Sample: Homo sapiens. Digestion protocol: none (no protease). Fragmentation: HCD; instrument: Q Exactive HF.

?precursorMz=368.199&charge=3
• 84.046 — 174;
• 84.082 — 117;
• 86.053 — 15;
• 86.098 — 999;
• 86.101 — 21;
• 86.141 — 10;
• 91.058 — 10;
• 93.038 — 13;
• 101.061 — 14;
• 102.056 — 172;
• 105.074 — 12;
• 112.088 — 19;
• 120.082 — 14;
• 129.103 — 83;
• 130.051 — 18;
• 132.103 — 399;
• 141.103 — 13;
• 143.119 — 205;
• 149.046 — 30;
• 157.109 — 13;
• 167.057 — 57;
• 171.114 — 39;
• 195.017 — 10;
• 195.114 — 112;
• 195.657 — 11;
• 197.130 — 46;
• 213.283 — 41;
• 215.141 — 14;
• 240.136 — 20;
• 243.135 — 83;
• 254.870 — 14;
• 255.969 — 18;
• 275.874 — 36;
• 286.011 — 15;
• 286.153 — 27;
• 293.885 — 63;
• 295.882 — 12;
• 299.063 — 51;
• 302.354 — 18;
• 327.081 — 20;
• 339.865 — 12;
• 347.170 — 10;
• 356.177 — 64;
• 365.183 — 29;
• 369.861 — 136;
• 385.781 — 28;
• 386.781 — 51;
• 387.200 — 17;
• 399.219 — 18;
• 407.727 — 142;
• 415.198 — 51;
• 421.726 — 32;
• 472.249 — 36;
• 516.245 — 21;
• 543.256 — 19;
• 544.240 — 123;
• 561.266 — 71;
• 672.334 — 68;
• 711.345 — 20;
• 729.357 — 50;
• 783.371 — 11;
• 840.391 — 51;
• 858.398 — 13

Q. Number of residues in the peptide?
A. Residue count: 9.

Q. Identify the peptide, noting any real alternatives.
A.
  REEEKGIEL [99%]

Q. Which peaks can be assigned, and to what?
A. 132.10 -> y1, 286.15 -> b2, 415.20 -> b3, 544.24 -> b4, 672.33 -> b5, 729.36 -> b6, 365.18 -> b6++, 421.73 -> b7++, 243.14 -> y2-H2O, 711.35 -> b6-H2O, 356.18 -> b6-H2O++, 387.20 -> a3, 516.25 -> a4, 143.12 -> int(GI-CO), 171.11 -> int(GI), 84.05 -> imm. E-H2O, 84.08 -> imm. K-NH3, 86.10 -> imm. L/I, 102.06 -> imm. E, 112.09 -> imm. R-NH3

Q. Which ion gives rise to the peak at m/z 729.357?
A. The ion b6 accounts for m/z 729.357: the first 6 residues (REEEKG), charge 1+.